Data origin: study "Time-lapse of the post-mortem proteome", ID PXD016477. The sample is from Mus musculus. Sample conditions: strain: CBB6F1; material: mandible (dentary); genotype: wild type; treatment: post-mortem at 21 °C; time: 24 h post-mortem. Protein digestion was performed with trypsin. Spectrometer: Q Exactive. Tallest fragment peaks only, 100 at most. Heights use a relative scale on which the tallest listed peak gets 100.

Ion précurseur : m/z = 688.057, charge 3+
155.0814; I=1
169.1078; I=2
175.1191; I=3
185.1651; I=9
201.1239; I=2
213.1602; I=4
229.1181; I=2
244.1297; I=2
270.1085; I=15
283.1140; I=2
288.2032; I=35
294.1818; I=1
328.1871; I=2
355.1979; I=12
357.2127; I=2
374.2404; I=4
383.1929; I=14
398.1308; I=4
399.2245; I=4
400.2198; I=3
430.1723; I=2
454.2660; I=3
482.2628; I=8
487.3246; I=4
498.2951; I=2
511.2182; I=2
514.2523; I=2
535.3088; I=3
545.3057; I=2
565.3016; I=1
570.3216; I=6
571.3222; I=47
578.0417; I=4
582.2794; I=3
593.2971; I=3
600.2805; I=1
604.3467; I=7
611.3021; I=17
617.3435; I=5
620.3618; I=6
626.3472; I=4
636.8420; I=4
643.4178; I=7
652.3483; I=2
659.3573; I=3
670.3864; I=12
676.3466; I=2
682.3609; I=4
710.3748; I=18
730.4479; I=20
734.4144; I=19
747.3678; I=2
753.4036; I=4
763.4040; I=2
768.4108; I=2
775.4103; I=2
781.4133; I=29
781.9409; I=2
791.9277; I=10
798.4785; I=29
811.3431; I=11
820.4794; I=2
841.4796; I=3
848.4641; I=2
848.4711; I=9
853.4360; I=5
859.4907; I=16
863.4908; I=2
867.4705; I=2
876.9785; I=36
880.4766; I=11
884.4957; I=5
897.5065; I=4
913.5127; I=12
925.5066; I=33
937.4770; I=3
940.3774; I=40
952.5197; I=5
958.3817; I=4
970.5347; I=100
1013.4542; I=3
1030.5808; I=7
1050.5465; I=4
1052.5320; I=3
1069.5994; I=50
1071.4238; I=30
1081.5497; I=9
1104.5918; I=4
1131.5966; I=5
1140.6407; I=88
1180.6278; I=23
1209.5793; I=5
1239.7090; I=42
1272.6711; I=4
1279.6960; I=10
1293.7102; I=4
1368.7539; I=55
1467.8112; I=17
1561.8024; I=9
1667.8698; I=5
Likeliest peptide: IVPGDIVEVAVGDKVPADIR
How sure: fair, 80%
Other possibilities: IVPGDIVEVAVGDKVPADLR (speculative, 20%)
Mass alone cannot separate the I and L versions.
Precursor neutral mass: 2061.149 Da
Annotated peaks (top candidate): 155.0814 (internal PG), 175.1191 (y1), 185.1651 (a2), 201.1239 (internal DI-CO), 213.1602 (b2), 229.1181 (internal DI), 244.1297 (internal DK), 270.1085 (internal PGD), 288.2032 (y2), 328.1871 (internal DIV), 383.1929 (internal PGDI), 399.2245 (internal VEVA), 400.2198 (internal VGDK), 454.2660 (a5), 482.2628 (b5), 535.3088 (y10++), 571.3222 (y5), 611.3021 (internal PGDIVE), 617.3435 (y18+++), 620.3618 (y12++), 670.3864 (y6), 734.4144 (y14++), 798.4785 (y7), 848.4641 (y16++), 876.9785 (y17++), 913.5127 (y8), 925.5066 (y18++), 952.5197 (y9-H2O), 970.5347 (y9), 1069.5994 (y10), 1140.6407 (y11), 1239.7090 (y12), 1368.7539 (y13), 1467.8112 (y14)